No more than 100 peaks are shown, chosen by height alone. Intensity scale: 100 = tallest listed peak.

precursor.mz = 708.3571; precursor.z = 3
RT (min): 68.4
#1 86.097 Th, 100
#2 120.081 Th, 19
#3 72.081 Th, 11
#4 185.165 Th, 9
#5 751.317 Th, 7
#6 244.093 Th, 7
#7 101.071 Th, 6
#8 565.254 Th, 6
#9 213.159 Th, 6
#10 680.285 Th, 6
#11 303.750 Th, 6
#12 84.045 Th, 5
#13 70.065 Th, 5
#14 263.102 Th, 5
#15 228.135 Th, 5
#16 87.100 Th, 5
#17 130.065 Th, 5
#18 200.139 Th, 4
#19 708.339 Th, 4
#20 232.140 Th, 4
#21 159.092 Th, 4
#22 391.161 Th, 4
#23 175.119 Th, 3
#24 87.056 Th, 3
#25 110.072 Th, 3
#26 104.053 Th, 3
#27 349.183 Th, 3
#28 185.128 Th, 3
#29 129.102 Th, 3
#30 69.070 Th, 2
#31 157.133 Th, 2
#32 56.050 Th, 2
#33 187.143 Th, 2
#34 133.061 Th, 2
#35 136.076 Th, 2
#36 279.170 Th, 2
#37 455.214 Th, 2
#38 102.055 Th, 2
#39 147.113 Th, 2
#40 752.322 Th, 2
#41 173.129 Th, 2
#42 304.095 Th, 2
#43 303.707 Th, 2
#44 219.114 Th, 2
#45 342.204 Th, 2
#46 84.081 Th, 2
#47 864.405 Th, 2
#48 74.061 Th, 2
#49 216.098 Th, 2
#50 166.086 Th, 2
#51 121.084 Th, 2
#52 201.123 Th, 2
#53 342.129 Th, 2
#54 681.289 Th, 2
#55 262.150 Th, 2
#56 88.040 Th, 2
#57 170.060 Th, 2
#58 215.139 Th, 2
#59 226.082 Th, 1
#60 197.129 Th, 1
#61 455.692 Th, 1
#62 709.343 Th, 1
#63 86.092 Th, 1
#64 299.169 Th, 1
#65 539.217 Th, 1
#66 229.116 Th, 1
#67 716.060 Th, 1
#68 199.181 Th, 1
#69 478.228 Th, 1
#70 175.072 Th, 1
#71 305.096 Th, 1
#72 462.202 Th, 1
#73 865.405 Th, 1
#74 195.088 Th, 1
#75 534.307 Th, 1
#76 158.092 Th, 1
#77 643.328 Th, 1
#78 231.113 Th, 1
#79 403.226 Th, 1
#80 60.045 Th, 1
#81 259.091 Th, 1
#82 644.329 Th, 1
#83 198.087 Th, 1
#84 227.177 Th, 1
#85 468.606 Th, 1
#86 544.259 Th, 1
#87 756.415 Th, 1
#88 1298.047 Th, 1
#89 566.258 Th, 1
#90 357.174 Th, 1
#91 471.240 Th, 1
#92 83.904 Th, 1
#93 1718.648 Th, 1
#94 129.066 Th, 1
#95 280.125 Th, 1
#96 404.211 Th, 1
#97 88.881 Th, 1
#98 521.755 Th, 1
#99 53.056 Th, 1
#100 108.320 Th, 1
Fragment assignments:
  175.119 y1 +R
  262.150 y2 +S
  349.183 y3 +S
  478.228 y4 +E
  565.254 y5 +S
  680.285 y6 +D
  751.317 y7 +A
  864.405 y8 +L
  213.159 b2 +LV
  342.204 b3 +E
  471.240 b4 +E
  756.415 b7 +TLA
  158.092 y1-NH3
  185.165 a2
  157.133 int(LA-CO)
  175.072 int(SS)
  185.128 int(LA)
  187.143 int(TL-CO)
  197.129 int(TL-H2O)
  199.181 int(IL-CO)
  201.123 int(VE-CO)
  215.139 int(TL)
  216.098 int(DQ-CO)
  219.114 int(AF)
  227.177 int(IL)
  229.116 int(VE)
  244.093 int(DQ)
  259.091 int(EE)
  263.102 int(FD)
  357.174 int(DQI)
  391.161 int(FDQ)
  60.045 Imm-S
  72.081 Imm-V
  74.061 Imm-T
  84.045 Imm-E-H2O
  86.097 Imm-L/I
  88.040 Imm-D
  101.071 Imm-Q
  102.055 Imm-E
  120.081 Imm-F
  87.100 Imm-L/I M+1
  121.084 Imm-F M+1
  566.258 y5 M+1
  681.289 y6 M+1
  752.322 y7 M+1
  865.405 y8 M+1
Assignment: LVEETLAFDQILADSESSR (confidence 99%)
Mods: none | Elemental formula: C91H147N23O35 | Theoretical neutral mass: 2122.0430 Da | Error: +3.0 ppm | Explained intensity: 70% | Cleavages seen: 12 of 18 | Protein match: Neutral endopeptidase O (FTRO_0070370, A0A3F3H2L5) | Observed mass: 2122.049 Da | Residues the ladder does not order: L1-V2, T5-A7, F8-I11

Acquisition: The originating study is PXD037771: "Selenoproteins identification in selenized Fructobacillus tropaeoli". Sample origin: Fructobacillus tropaeoli. Cleavage enzyme: trypsin. MS2 spectra: HCD, acquired on Q Exactive HF.